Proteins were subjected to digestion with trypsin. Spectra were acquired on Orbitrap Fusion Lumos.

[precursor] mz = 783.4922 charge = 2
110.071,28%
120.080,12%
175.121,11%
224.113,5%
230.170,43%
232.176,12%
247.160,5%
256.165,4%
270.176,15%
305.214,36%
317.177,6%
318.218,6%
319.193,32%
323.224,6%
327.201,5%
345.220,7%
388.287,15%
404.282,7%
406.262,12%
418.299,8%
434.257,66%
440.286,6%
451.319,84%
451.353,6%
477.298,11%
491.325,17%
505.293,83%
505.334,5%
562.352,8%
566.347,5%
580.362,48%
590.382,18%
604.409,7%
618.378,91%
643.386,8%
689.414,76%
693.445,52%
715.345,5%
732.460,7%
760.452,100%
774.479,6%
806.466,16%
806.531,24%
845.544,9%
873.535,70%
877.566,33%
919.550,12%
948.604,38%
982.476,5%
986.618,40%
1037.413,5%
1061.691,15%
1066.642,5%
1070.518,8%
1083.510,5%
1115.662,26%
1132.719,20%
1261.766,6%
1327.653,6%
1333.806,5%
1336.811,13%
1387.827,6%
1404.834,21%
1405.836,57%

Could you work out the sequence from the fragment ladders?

The 2+ precursor ion, m/z 783.4922, has neutral mass 1564.970 Da.

y ions read from the C-terminal end; the starting point is water plus a proton (19.018):
y1 451.319: +432.301 = K(+304.21)
y2 580.362: +129.043 = E
y3 693.445: +113.083 = L/I
y4 806.531: +113.086 = L/I
y5 877.566: +71.035 = A
y6 948.604: +71.038 = A
y7 1061.691: +113.087 = L/I
y8 1132.719: +71.028 = A
MH+ - last y ion: 433.26 = E with the terminal +304.21

b ladder (N-terminus first), start = proton (1.007):
b1 434.257: +433.250 = E with the terminal +304.21
b2 505.293: +71.036 = A
b3 618.378: +113.085 = L/I
b4 689.414: +71.036 = A
b5 760.452: +71.038 = A
b6 873.535: +113.083 = L/I
b7 986.618: +113.083 = L/I
b8 1115.662: +129.044 = E
Last b ion to whole peptide (MH+, less water): 432.30 = K(+304.21)

Answer: the peptide is (+304.21)-EAIAALLEK(+304.21), with calculated mass 1564.969 Da. The steps do not tell L from I, so the letters chosen there are not shown by the ladders.

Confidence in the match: confident, 99%
Interpreted peaks: AIA internal (256.165), whole tag (305.214), AIAA internal (327.201), a1 (406.262), b1 (434.257), y1 (451.319), a2 (477.298), b2 (505.293), y2-18 (562.352), y2 (580.362), a3 (590.382), b3 (618.378), b4 (689.414), y3 (693.445), a5 (732.460), b5 (760.452), prec-18^2+ (774.479), y4 (806.531), a6 (845.544), b6 (873.535), y5 (877.566), y6 (948.604), b7 (986.618), y7 (1061.691), b8 (1115.662), y8 (1132.719)